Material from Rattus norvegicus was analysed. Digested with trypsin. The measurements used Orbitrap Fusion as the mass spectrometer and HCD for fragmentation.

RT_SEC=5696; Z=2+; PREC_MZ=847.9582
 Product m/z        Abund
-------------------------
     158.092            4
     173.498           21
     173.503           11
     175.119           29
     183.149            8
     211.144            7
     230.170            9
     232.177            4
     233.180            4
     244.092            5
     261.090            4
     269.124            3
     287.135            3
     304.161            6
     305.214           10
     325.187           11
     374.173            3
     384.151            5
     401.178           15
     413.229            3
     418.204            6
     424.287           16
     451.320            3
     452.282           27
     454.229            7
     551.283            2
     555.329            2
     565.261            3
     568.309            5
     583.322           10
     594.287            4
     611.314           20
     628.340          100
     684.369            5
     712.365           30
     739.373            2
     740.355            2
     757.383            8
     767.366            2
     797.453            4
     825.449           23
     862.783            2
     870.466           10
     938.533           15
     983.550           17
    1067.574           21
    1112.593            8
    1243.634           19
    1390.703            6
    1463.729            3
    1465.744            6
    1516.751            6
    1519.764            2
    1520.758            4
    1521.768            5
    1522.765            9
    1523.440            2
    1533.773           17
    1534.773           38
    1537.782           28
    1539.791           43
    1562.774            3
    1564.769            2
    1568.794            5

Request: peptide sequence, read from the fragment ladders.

With m/z 847.9582 and charge 2+, the precursor has a neutral mass of 1693.902 Da.

Start at 19.018 (water plus a proton) and follow the y series from the C-terminus:
y1 175.119: +156.101 = R
y2 304.161: +129.042 = E
y3 418.204: +114.043 = N
y5 628.340: +210.136 = a gap that could be L/I + P
y6 757.383: +129.043 = E
y7 870.466: +113.083 = L/I
y8 983.550: +113.084 = L/I
y9 1112.593: +129.043 = E
y10 1243.634: +131.041 = M
From the final y ion to the full peptide (MH+): 451.28 = F with the terminal +304.21

Starting from a proton (1.007), the b series reads from the N-terminus:
b1 452.282: +451.275 = F with the terminal +304.21
b2 583.322: +131.040 = M
b3 712.365: +129.043 = E
b4 825.449: +113.084 = L/I
b5 938.533: +113.084 = L/I
b6 1067.574: +129.041 = E

Partial sequence: [TMTpro]-FMELLE<210.136>NER. Read L as L or I.

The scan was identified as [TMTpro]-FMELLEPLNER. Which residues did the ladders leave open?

PL weighs 210.137, for the gap of 210.136.
Calculated mass 1693.903 Da; observed 1693.902 Da.

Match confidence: 0.99
Peak assignments:
y1-NH3: 158.092
y1: 175.119
int PL-CO: 183.149
int PL: 211.144
int NE: 244.092
int ME: 261.090
y2-NH3: 287.135
y2: 304.161
intact tag: 305.214
int PLN: 325.187
int MEL: 374.173
y3-NH3: 401.178
y3: 418.204
a1: 424.287
b1: 452.282
int EPLN: 454.229
a2: 555.329
b2: 583.322
y5-NH3: 611.314
y5: 628.340
a3: 684.369
b3: 712.365
y6-H2O: 739.373
y6-NH3: 740.355
y6: 757.383
a4: 797.453
b4: 825.449
y7: 870.466
b5: 938.533
y8: 983.550
b6: 1067.574
y9: 1112.593
y10: 1243.634